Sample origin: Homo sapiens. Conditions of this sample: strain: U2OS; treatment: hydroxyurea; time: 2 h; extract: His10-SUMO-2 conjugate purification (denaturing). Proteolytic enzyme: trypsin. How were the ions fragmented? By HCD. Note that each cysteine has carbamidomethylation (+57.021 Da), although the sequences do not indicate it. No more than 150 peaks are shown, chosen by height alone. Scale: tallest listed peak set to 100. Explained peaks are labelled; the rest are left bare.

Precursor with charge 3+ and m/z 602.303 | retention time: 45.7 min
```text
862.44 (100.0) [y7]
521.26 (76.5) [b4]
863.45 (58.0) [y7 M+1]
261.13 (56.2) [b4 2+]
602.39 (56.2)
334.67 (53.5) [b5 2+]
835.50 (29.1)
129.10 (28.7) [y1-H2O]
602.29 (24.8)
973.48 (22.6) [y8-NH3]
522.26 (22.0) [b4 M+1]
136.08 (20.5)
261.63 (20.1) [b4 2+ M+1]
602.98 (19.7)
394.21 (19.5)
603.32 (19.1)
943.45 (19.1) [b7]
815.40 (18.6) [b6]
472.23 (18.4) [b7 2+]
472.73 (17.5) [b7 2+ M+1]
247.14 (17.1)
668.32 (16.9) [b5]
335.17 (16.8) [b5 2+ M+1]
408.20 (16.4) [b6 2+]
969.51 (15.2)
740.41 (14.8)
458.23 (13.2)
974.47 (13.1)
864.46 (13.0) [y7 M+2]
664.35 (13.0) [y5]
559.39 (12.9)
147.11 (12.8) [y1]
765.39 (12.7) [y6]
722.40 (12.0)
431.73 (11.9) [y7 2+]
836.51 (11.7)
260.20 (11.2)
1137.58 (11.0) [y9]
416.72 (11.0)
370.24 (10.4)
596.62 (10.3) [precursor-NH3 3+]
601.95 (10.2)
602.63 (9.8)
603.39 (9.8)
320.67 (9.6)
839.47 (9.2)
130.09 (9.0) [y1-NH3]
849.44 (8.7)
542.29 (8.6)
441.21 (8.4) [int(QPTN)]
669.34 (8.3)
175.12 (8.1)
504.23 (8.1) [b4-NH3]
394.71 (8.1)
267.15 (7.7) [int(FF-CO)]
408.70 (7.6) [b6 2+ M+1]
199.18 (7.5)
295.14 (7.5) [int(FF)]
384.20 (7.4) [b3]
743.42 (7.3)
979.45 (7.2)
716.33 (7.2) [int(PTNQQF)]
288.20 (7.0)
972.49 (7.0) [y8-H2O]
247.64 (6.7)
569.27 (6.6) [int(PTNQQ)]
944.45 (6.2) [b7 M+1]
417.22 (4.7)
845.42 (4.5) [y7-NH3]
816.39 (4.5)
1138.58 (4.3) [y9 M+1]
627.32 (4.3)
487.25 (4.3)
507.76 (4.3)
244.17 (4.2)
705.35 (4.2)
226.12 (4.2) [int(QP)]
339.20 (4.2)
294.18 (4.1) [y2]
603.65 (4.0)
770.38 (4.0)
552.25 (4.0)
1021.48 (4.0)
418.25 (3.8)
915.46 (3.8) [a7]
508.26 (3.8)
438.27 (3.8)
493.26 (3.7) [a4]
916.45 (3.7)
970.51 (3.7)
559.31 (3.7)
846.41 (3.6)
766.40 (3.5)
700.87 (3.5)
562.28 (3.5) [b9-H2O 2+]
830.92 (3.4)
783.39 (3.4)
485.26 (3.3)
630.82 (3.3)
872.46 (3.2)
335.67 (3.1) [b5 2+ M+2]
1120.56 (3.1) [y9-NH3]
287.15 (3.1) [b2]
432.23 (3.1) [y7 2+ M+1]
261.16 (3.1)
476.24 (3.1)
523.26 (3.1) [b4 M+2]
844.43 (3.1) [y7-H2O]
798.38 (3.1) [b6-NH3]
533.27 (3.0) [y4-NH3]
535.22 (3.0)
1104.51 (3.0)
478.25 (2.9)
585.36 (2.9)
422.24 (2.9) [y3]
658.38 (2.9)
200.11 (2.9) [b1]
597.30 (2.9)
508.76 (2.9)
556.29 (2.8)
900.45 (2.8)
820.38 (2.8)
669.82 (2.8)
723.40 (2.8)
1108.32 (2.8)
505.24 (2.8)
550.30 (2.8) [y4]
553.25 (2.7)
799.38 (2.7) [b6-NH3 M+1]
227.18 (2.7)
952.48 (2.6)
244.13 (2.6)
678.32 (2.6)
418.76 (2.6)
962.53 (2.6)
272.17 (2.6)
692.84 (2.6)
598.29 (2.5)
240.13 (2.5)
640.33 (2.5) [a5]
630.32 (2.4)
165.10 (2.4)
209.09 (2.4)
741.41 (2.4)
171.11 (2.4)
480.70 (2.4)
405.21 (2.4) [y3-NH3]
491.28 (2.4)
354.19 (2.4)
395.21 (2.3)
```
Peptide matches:
- (carb)-RSPHFFQPTNQQFK (confidence 99%)
Mods: carbamylation on the N-terminus
Formula: C82H117N25O22
Bonds covered: 13 of 13
Organism: Homo sapiens
Neutral mass: 1803.887 Da